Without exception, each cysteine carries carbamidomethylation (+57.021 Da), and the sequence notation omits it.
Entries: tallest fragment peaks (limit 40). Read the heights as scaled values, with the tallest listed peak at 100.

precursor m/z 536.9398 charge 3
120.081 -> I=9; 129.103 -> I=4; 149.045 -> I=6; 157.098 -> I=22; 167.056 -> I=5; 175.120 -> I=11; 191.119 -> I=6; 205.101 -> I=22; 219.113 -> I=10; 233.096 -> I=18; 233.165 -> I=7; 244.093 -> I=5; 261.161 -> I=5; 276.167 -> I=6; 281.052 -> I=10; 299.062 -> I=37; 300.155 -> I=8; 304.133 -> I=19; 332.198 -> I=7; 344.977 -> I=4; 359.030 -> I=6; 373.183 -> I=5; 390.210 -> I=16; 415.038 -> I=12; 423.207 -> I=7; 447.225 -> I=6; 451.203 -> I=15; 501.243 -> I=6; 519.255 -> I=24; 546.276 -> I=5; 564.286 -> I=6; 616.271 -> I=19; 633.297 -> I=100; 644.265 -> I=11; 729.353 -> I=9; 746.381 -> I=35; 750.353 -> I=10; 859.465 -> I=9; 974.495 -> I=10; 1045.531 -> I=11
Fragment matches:
175.12 → y1 +R
276.17 → y2 +T
390.21 → y3 +N
519.26 → y4 +E
633.30 → y5 +N
746.38 → y6 +L
859.47 → y7 +L
974.50 → y8 +D
1045.53 → y9 +A
233.10 → b2 +TM
304.13 → b3 +A
451.20 → b4 +F
564.29 → b5 +I
750.35 → b7 +AD
373.18 → y3-NH3
501.24 → y4-H2O
616.27 → y5-NH3
729.35 → y6-NH3
546.28 → b5-H2O
205.10 → a2
423.21 → a4
191.12 → internal-AF-CO
219.11 → internal-AF
233.17 → internal-FI-CO
244.09 → internal-NE
261.16 → internal-FI
300.16 → internal-IAD
332.20 → internal-AFI
447.23 → internal-FIAD
120.08 → F immonium
Candidate: TMAFIADLLNENTR (99%)
Molecular formula: C69H113N19O23S; Theoretical neutral mass: 1607.7977 Da; Precursor error: -0.1 ppm; Explained intensity: 78%; Bond coverage: 12 of 13; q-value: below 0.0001; Source protein: Uncharacterized protein (FUG_LOCUS306131, A0A2H3GWD6); Residues: 84-97; Taxon: Gibberella zeae; Residues the ladder does not order: T1-M2

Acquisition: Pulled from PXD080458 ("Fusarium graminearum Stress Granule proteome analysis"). Organism: Fusarium graminearum. Recorded for this sample: extract: stress granule-enriched fraction. Proteolysis was carried out with trypsin. Note that the instrument was Q Exactive.